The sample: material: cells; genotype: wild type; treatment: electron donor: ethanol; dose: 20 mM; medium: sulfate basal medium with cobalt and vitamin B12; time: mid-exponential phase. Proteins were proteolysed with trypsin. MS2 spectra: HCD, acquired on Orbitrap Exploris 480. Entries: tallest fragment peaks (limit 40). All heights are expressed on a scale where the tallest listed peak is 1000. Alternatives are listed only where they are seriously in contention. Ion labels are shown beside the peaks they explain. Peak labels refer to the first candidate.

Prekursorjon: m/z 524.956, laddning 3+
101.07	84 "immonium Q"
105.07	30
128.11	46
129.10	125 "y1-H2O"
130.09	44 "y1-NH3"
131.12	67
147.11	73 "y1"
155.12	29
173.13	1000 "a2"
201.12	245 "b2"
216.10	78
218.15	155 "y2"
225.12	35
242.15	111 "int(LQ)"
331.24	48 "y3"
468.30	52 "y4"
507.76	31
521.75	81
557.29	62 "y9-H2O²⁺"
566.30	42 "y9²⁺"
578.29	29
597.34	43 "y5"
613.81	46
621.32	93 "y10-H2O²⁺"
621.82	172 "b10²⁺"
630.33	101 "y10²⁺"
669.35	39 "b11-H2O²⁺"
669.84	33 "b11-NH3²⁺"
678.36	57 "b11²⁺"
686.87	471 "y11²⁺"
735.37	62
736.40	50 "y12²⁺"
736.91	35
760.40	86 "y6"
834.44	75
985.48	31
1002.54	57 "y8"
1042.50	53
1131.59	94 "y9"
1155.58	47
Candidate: TVLQENKYEHIAK (99%)
Mods: none; Theoretical neutral mass: 1571.8308 Da; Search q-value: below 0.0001; Neutral mass: 1571.846 Da; Residues whose order the peaks leave open: N6-K7